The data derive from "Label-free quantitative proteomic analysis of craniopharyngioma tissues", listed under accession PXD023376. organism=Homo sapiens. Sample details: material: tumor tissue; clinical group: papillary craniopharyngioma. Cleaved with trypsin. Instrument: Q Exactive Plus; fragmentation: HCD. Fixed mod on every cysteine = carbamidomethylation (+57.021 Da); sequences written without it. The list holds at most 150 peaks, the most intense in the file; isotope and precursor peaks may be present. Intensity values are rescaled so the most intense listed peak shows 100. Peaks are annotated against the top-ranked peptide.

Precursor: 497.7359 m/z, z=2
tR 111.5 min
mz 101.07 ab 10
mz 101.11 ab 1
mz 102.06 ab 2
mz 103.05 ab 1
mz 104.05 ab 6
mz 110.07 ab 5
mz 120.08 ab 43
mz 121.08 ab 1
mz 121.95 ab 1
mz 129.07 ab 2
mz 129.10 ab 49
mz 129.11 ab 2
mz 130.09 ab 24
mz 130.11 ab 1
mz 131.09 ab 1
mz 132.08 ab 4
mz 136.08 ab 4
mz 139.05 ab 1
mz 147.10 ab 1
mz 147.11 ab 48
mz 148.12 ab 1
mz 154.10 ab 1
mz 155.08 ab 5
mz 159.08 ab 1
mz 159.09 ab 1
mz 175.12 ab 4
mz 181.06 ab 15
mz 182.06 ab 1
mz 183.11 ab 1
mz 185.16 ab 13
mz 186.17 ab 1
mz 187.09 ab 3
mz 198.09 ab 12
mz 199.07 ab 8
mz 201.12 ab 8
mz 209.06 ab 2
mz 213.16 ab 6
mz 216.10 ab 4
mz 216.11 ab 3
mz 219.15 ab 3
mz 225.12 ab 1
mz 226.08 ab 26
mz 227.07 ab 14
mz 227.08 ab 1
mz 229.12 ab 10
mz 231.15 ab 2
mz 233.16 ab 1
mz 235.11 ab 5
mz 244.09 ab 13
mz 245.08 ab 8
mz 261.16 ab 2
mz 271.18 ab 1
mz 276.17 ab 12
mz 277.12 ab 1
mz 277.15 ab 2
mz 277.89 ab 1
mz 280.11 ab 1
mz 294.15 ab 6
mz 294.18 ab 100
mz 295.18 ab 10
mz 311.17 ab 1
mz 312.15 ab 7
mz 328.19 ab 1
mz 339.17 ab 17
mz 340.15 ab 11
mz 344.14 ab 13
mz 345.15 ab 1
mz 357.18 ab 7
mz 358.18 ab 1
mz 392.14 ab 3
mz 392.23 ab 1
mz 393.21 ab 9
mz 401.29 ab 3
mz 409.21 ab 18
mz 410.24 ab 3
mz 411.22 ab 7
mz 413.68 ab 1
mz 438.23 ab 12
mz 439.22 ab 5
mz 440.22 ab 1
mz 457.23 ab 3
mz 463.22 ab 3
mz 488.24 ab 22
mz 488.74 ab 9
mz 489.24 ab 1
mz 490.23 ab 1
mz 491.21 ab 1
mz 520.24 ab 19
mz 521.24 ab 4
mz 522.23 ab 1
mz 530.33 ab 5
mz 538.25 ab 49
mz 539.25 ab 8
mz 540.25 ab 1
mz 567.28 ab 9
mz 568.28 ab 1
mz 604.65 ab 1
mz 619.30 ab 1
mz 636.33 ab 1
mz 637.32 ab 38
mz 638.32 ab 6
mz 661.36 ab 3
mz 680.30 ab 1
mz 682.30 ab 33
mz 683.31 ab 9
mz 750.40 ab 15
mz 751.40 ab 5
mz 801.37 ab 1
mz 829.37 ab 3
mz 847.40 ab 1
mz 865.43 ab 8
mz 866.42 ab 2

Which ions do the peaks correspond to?
294.18 [y2], 538.25 [y4], 129.10 [y1-H2O], 147.11 [y1], 120.08 [F immonium], 637.32 [y5], 130.09 [y1-NH3], 520.24 [y4-H2O], 409.21 [y3], 750.40 [y6], 227.07 [b2-H2O], 344.14 [int(VED)], 185.16 [int(LV-CO)], 276.17 [y2-H2O], 340.15 [b3-H2O], 229.12 [int(DL)], 295.18 [y2 iso1], 245.08 [b2], 539.25 [y4 iso1], 201.12 [int(DL-CO)], 865.43 [y7], 638.32 [y5 iso1], 213.16 [int(LV)], 439.22 [b4-H2O], 751.40 [y6 iso1], 521.24 [y4-H2O iso1], 457.23 [b4], 392.14 [int(EDF)], 102.06 [a1], 277.15 [y2-NH3], 619.30 [y5-H2O], 121.08 [F immonium iso1], 148.12 [y1 iso1], 101.11 [K immonium], 491.21 [int(VEDF)], 328.19 [int(DLV)], 186.17 [int(LV-CO) iso1], 345.15 [int(VED) iso1], 131.09 [y1-NH3 iso1], 440.22 [b4-H2O iso1], 130.11 [y1-H2O iso1]

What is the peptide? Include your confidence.
EDLVEDFK - 90%

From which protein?
Keratin, type II cytoskeletal 3 (KRT3, P12035), residues 280 to 287.